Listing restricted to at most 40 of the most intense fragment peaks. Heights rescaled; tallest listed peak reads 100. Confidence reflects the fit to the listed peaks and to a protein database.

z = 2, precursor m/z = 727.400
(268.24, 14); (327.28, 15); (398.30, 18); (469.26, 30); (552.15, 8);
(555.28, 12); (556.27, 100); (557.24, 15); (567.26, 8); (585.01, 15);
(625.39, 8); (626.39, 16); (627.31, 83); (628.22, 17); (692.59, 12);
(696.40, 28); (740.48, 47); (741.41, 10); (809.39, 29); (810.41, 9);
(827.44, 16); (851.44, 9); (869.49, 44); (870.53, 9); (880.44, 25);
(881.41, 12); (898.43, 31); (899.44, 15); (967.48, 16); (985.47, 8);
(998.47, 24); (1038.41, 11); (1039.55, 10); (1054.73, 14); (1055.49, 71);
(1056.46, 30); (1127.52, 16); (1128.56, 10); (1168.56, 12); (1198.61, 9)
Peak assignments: 327.28 [y3+ +AAR[+10.0083]], 398.30 [y4+ +A], 469.26 [y5+ +A], 556.27 [y6+ +S], 627.31 [y7+ +A], 740.48 [y8+ +L], 869.49 [y9+ +E], 998.47 [y10+ +E], 1055.49 [y11+ +G], 1168.56 [y12+ +L], 585.01 [y12++], 827.44 [b8+], 898.43 [b9+ +A], 985.47 [b10+ +S], 1127.52 [b12+ +AA], 1198.61 [b13+ +A], 851.44 [y9-H2O+], 268.24 [b3-H2O+], 567.26 [b6-H2O+], 696.40 [b7-H2O+], 809.39 [b8-H2O+], 880.44 [b9-H2O+], 967.48 [b10-H2O+], 1038.41 [b11-H2O+ or y11-NH3+], 628.22 [y7+ iso1], 741.41 [y8+ iso1], 810.41 [b8-H2O+ iso1], 870.53 [y9+ iso1], 881.41 [b9-H2O+ iso1], 899.44 [b9+ iso1], 1128.56 [b12+ iso1]
Potential peptides:
#1 ATLLGEELASAAAAR[+10.0083]: very strong
Molecular formula: C55[13C]6H106N14[15N]4O22 | Matched intensity: 86% | Bond coverage: 11 of 14 | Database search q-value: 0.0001 | Source protein: Calcium-binding and coiled-coil domain-containing protein 1 (CALCOCO1, Q9P1Z2) | Position in protein: 359-373 | Taxon: Homo sapiens | Neutral mass: 1452.785 Da | Stretches of unproven order: A1-L3, A14-R15

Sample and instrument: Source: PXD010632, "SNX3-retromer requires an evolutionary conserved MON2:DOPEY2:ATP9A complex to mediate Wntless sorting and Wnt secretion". The specimen is from Homo sapiens. Peptides were generated by digestion with trypsin. Measured on LTQ Orbitrap Velos (CID). The fragment scans are low resolution (about ±0.5 m/z).